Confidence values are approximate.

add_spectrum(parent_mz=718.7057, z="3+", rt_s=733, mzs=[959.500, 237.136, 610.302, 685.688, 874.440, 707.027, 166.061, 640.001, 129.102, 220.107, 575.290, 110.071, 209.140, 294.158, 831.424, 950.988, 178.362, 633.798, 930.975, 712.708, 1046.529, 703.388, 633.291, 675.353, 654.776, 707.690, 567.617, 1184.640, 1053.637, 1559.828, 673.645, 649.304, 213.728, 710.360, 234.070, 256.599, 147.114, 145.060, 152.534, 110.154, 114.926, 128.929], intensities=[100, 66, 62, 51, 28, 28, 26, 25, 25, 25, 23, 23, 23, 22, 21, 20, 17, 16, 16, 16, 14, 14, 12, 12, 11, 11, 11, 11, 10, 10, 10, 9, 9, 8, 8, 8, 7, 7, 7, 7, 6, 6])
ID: VHGLSKEQASASGAQKGRTQGG
Certainty: 90%
Close rivals: none in contention
PTMs: none | Formula: C87H148N32O32 | Intensity explained: 53% | Organism: Homo sapiens | Stretches of unproven order: S5-A11, G13-Q15, G17-G22
Ions assigned: {"Imm-H": 110.071, "SG internal": 145.060, "a2": 209.140, "b2": 237.136, "b3": 294.158, "y6": 575.290, "y20+++": 640.001, "y21+++": 685.688, "y7": 703.388, "prec-H2O+++": 712.708, "y18++": 874.440, "y19++": 930.975, "y20-NH3++": 950.988, "y10": 959.500, "y11": 1046.529}

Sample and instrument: Sample species: Homo sapiens. Recorded for this sample: material: sperm; extract: acid-extracted protamines, gel bands of protamine 1 and 2. Peptides were generated by digestion with chymotrypsin. Instrument used: Orbitrap Fusion Lumos.